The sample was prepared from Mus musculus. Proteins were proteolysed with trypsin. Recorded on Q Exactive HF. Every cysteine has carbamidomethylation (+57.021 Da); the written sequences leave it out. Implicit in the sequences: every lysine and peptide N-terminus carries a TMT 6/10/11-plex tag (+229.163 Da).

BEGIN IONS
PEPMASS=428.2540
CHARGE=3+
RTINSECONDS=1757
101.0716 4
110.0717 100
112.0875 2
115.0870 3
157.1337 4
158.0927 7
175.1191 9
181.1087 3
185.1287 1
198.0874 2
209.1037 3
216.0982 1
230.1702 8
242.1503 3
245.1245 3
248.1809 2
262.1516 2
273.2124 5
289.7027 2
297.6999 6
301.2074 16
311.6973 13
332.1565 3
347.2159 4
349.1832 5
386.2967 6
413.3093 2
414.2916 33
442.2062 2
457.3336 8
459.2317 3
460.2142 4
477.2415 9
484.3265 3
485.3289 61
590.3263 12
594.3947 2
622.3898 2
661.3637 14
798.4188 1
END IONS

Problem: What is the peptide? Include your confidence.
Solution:
#1 ALAHALQSSR: very strong, 99%

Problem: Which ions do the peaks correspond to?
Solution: 175.12: y1, 262.15: y2, 349.18: y3, 477.24: y4, 590.33: y5, 661.36: y6, 798.42: y7, 301.21: b1, 414.29: b2, 485.33: b3, 622.39: b4, 311.70: b4++, 347.22: b5++, 158.09: y1-NH3, 245.12: y2-NH3, 332.16: y3-NH3, 459.23: y4-H2O, 460.21: y4-NH3, 273.21: a1, 386.30: a2, 457.33: a3, 594.39: a4, 157.13: internal LA-CO, 181.11: internal AH-CO, 185.13: internal LA, 198.09: internal QS-H2O, 209.10: internal AH, 216.10: internal QS, 242.15: internal LQ, 101.07: imm Q, 110.07: imm H, 112.09: imm R-NH3, 230.17: cleaved tag

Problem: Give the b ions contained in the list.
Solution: b1, b2, b3, b4 and b5.

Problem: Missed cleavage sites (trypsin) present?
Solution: No missed sites.